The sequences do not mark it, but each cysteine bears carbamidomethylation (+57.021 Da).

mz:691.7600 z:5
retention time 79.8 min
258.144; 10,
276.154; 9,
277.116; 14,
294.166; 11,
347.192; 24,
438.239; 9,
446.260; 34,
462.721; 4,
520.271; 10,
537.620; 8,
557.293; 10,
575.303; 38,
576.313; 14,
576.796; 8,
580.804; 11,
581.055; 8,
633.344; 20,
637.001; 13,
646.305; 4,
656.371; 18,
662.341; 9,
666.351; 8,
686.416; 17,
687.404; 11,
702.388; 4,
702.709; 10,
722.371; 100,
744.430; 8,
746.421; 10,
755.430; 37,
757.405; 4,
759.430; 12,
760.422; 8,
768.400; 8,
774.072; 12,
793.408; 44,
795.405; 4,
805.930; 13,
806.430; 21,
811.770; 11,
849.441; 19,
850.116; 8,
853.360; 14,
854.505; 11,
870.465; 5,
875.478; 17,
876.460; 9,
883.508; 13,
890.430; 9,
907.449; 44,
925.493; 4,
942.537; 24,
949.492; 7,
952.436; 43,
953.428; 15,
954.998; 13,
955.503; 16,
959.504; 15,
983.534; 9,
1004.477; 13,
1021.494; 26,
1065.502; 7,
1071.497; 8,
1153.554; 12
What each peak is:
y2 +EK 276.154
y3 +A 347.192
y4 +V 446.260
y5 +E 575.303
y6 +F 722.371
y7 +A 793.408
y8 +N 907.449
y9 +N 1021.494
b2 +HR 294.166
b5 +PEL 633.344
b7 +IE 875.478
b7^2 438.239
b9 +YD 1153.554
b15^2 954.998
b15^3 637.001
b19^3 774.072
b20^3 +L 811.770
y2-H2O 258.144
y5-H2O 557.293
y8-NH3 890.430
y9-NH3 1004.477
int. FE 277.116
b15^2 iso1 955.503
Interpretation: HRPELIEYDKLRKDDPVTNLNNAFEVAEK with an M+1 precursor (0.60); alternatively HRPELIEYDKLRKDDPVTN(deam)LNNAFEVAEK (0.30)
The 1 Da shift has two readings: isotope or deamidation.
Protein: Alpha-actinin-4 (ACTN4, O43707); Residues: 205-233

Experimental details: Sample: Homo sapiens. Conditions of this sample: material: cultured cells; fraction: HILIC fraction 14. Digestion was done with trypsin. The technique used to fragment the peptides was HCD.